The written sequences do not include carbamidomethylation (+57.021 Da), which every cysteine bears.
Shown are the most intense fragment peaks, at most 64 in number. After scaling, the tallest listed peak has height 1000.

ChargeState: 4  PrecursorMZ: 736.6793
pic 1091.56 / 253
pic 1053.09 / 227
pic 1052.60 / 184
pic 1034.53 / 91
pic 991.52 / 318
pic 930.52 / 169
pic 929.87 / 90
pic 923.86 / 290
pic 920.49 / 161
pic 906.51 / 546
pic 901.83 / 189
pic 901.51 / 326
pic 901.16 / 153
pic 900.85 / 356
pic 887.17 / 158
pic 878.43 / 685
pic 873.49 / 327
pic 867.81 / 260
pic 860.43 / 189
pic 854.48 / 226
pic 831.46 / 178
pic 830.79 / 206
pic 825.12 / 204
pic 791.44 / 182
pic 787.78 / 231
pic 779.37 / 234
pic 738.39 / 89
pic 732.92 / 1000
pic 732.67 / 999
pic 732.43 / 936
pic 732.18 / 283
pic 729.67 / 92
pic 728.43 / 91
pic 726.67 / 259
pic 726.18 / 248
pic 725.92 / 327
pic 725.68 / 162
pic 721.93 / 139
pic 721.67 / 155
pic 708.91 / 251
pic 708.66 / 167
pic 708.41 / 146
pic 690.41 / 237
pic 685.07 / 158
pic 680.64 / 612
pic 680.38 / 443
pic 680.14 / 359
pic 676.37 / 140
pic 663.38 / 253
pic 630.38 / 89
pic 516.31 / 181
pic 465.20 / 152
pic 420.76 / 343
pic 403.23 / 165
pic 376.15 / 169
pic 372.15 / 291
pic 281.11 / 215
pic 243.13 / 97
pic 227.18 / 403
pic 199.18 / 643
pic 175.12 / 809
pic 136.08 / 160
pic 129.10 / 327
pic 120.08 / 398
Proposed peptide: LIVKEYEVRSSGRVVSLSTPIIWRR
Confidence in the match: 90%
PTMs: none
Calculated mass: 2942.6818 Da
Intensity explained: 47%
Organism: Homo sapiens
Observed mass: 2942.688 Da
Assigned peaks:
- 175.12: y1
- 630.38: y4
- 420.76: y6(2+)
- 690.41: y18(3+)
- 787.78: y20(3+)
- 830.79: y21(3+)
- 873.49: y22(3+)
- 906.51: y23(3+)
- 680.14: y23(4+)
- 708.41: y24(4+)
- 227.18: b2
- 1052.60: b19(2+)
- 923.86: b24(3+)
- 728.43: b6-18
- 199.18: a2
- 732.18: p-18(4+)
- 732.43: p-17(4+)
- 136.08: immonium Y
- 708.66: y24(4+) 13C
- 708.91: y24(4+) 13C2
- 732.67: p-17(4+) 13C
- 732.92: p-17(4+) 13C2

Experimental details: The biological material was derived from Homo sapiens. Proteins were proteolysed with trypsin. Fragmentation was carried out by HCD.